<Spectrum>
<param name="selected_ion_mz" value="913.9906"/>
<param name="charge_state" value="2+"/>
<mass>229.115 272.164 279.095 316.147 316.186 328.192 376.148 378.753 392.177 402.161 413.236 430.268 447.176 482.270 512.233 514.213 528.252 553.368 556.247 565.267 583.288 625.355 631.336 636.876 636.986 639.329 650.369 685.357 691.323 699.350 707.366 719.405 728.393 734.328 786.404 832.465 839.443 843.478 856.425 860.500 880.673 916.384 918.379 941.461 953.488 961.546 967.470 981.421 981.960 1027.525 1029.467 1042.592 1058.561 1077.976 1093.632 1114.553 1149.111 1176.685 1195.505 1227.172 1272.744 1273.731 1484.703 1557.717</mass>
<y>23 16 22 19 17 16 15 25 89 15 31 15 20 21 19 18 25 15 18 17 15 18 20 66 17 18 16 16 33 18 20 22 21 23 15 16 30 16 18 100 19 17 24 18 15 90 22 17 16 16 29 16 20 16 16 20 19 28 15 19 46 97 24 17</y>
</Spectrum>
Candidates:
* YDLYPTLTPLAVAYAR (confidence 0.80)
Assigned peaks: 279.095 (b2+), 316.186 (int TLT), 392.177 (b3+), 636.876 (y12++), 650.369 (y6+), 832.465 (y15++), 843.478 (y8-NH3+), 860.500 (y8+), 961.546 (y9+), 967.470 (b8+), 1272.744 (y12+)

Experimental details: Sample origin: Mus musculus. Sample details: material: sperm from caudal epididymis; time: 8 weeks old; multiplexed genotypes: Tmem232 knockout and wild type. Protease: trypsin. Acquired on timsTOF Pro. Where isotope peaks gave a fragment's charge, it was converted to its singly charged m/z.